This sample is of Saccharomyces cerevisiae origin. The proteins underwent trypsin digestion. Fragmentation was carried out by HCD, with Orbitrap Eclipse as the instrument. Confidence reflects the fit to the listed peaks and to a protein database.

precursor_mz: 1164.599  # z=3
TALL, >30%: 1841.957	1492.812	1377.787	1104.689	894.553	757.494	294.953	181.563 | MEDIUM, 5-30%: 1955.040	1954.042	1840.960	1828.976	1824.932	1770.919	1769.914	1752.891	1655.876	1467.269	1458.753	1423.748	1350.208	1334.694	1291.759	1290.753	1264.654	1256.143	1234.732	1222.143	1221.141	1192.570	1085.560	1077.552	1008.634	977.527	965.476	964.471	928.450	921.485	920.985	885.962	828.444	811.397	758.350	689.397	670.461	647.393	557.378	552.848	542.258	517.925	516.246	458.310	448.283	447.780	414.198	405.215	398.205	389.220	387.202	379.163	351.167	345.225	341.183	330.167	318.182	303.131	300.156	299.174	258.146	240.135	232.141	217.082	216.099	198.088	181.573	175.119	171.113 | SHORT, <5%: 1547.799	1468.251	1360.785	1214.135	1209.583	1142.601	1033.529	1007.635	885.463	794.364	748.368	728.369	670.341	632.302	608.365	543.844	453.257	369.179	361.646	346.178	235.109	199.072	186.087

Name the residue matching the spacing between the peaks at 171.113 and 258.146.
Here the gap is 87.033, a match for serine (S) with its residue mass of 87.032.

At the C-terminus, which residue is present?
Arginine, R.

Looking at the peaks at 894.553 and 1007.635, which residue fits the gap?
The step is 113.082; leucine or isoleucine (L/I) has residue mass 113.084 and matches it.

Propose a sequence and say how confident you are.
LGSSSQSFK[Acetyl]SGTISELANYDSGEPLHSLVILGR - 99%

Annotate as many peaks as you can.
y1 (175.119) | y2 (232.141) | y3 (345.225) | y4 (458.310) | y5 (557.378) | y6 (670.461) | y7 (757.494) | y8 (894.553) | y8++ (447.780) | y9 (1007.635) | y10 (1104.689) | y10++ (552.848) | y12 (1290.753) | y13 (1377.787) | y13++ (689.397) | y14 (1492.812) | y15 (1655.876) | y15++ (828.444) | y16 (1769.914) | y16++ (885.463) | y17 (1840.960) | y17++ (920.985) | y18 (1954.042) | y18++ (977.527) | y20++ (1085.560) | y23++ (1221.141) | y24++ (1264.654) | b2 (171.113) | b3 (258.146) | b8 (794.364) | b9 (964.471) | b12 (1209.583) | y10-H2O++ (543.844) | y11-H2O++ (608.365) | y16-NH3 (1752.891) | y19-NH3++ (1033.529) | y24-NH3++ (1256.143) | b3-H2O (240.135) | b5-H2O (414.198) | b6-H2O (542.258) | internal AN (186.087) | internal SQ-H2O (198.088) | internal SE-H2O (199.072) | internal SQ (216.099) | internal SE (217.082) | internal SF (235.109) | internal LAN (299.174) | internal SSQ (303.131) | internal FK[Acetyl] (318.182) | internal ISE (330.167) | internal SFK[Acetyl]-H2O (387.202) | internal SFK[Acetyl] (405.215) | internal PLHSLV (647.393) | y8++ iso1 (448.283) | y16++ iso1 (885.962) | y17++ iso1 (921.485) | b9 iso1 (965.476) | y9 iso1 (1008.634) | y16 iso1 (1770.919) | y17 iso1 (1841.957) | y18 iso1 (1955.040)

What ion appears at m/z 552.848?
m/z 552.848, ion y10++, the last 10 residues (PLHSLVILGR), charge 2+.